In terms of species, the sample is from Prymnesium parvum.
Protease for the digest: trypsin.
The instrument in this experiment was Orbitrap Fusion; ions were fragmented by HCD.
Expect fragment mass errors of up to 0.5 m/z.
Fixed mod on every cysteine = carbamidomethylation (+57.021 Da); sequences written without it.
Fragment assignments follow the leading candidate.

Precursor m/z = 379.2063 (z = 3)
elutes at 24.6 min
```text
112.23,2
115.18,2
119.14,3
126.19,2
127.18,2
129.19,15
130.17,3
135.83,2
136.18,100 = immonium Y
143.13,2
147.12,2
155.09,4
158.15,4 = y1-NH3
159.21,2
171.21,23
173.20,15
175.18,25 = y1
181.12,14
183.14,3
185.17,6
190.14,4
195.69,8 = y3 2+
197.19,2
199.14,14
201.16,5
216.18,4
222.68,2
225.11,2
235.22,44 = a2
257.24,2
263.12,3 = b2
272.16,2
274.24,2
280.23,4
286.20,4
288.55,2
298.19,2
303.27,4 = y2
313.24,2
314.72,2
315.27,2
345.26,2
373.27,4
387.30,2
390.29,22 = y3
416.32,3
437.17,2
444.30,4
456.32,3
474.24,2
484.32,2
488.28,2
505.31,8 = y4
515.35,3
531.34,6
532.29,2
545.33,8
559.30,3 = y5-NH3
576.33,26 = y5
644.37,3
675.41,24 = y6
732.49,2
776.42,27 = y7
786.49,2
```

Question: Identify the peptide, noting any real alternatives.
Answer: YVPTVADSKR - secure

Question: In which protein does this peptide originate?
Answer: inositol-3-phosphate synthase (AB1Y20_023734, A0AB34JEP3), residues 620 to 629.

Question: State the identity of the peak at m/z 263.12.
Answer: The ion b2 accounts for m/z 263.12: the first 2 residues (YV), charge 1+.